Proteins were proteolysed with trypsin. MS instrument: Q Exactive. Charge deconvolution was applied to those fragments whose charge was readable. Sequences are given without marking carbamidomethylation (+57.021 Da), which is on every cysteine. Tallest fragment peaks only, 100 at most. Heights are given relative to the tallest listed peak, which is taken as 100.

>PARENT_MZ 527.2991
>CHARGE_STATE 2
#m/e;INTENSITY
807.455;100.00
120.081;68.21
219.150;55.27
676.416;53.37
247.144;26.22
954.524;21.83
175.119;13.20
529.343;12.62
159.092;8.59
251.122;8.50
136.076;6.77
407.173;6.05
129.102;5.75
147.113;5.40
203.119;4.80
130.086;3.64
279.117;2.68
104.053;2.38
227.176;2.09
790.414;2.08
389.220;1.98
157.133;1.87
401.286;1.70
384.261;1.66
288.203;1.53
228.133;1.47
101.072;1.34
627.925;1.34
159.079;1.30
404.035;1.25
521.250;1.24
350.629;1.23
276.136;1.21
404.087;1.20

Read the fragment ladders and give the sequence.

The precursor m/z of 527.2991 at charge 2+ translates to a neutral mass of 1052.584 Da.

y series, C-terminal residue first, counted from water plus a proton (19.018):
y1 175.119: +156.101 = R
y2 288.203: +113.084 = L/I
y3 401.286: +113.083 = L/I
y4 529.343: +128.057 = Q
y5 676.416: +147.073 = F
y6 807.455: +131.039 = M
y7 954.524: +147.069 = F
Remaining mass between the last y ion and MH+: 99.07 = V

VFMFQLLR is the matched peptide, and its calculated mass is 1052.584 Da. These steps cannot tell L from I.

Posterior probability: 0.99
Assignments: 101.072: immonium Q | 104.053: immonium M | 120.081: immonium F | 175.119: y1 | 219.150: a2 | 227.176: int. LL | 247.144: b2 | 251.122: int. FM-28 | 276.136: int. FQ | 279.117: int. FM | 288.203: y2 | 384.261: y3-17 | 389.220: int. FQL | 401.286: y3 | 407.173: int. MFQ | 529.343: y4 | 676.416: y5 | 807.455: y6 | 954.524: y7